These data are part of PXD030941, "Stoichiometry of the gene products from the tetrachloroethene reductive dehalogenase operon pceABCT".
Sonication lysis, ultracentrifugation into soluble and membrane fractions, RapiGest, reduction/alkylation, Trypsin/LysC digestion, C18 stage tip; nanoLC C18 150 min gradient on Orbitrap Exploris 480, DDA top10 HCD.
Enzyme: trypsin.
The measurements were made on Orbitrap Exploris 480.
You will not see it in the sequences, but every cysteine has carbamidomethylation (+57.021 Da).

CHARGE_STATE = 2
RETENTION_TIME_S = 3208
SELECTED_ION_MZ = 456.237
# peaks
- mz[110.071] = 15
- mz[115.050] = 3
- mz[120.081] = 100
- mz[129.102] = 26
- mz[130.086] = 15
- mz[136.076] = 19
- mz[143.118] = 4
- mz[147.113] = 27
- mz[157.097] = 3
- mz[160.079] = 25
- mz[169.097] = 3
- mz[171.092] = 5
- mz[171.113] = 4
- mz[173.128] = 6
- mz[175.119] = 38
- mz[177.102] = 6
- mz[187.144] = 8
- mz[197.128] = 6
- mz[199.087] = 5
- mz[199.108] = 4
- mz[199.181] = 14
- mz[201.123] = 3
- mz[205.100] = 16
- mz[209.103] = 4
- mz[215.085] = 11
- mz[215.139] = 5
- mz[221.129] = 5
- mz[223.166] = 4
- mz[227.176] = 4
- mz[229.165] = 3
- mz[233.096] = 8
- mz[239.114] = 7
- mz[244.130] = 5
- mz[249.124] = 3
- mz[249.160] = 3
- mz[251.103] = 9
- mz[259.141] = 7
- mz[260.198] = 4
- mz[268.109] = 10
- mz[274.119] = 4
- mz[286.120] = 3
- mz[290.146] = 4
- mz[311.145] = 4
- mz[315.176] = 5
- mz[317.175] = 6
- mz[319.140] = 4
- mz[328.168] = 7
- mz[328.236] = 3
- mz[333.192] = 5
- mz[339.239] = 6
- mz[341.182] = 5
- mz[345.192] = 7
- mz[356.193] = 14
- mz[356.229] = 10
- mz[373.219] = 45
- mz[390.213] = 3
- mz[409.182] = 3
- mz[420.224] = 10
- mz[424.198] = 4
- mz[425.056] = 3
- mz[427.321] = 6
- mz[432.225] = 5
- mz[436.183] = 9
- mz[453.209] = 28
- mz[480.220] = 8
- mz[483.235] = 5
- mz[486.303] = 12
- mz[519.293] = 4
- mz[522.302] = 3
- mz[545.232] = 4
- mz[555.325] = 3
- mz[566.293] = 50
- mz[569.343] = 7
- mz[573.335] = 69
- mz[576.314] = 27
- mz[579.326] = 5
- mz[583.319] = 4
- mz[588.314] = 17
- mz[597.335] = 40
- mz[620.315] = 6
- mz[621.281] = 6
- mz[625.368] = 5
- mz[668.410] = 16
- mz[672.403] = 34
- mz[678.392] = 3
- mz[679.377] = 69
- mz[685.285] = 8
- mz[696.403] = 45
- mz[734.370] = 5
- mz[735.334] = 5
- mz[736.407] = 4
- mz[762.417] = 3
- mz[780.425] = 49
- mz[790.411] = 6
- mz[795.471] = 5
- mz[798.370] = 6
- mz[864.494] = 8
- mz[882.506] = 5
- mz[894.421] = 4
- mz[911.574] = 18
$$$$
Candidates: {"MTLIYDR": 0.99}
Mods: none; Formula: C40H66N10O12S; Calculated monoisotopic mass: 910.4582 Da; Intensity explained: 26%; Neutral mass: 910.459 Da; Residues whose order the peaks leave open: none
Peak labels: 679.377 y5, 566.293 y4, 780.425 y6, 175.119 y1, 453.209 y3, 136.076 imm(Y), 205.100 a2, 215.085 b2-H2O, 436.183 y3-NH3, 233.096 b2, 328.168 b3-H2O, 290.146 y2, 762.417 y6-H2O